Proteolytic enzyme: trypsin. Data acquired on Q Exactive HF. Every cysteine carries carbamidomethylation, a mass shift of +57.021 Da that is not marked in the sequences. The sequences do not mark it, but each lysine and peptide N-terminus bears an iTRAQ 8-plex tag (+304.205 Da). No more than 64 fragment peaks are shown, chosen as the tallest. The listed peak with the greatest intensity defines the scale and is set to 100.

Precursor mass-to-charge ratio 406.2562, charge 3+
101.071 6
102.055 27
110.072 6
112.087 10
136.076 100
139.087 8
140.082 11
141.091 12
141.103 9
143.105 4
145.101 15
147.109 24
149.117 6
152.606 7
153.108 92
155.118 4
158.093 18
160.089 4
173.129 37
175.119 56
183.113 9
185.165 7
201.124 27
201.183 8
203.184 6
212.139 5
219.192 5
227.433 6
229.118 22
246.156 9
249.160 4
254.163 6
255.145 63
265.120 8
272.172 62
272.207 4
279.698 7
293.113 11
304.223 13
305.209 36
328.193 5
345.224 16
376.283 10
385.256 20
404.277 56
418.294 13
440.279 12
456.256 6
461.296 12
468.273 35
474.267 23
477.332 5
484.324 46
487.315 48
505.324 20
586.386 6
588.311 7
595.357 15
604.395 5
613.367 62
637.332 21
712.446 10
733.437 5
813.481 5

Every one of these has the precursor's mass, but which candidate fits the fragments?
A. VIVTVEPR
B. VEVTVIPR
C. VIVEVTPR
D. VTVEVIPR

Option D. Matched b and y ions: 4 for A, 7 for B, 4 for C and 10 for D.

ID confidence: 0.99
Assigned peaks: 102.055 immonium E | 112.087 immonium R-NH3 | 158.093 y1-NH3 | 173.129 TV-CO internal | 175.119 y1 | 183.113 TV-H2O internal | 201.124 TV internal | 229.118 VE internal | 254.163 y2-H2O | 255.145 y2-NH3 | 272.172 y2 | 376.283 a1 | 385.256 y3 | 404.277 b1 | 477.332 a2 | 484.324 y4 | 487.315 b2-H2O | 505.324 b2 | 586.386 b3-H2O | 595.357 y5-H2O | 604.395 b3 | 613.367 y5 | 733.437 b4 | 813.481 y7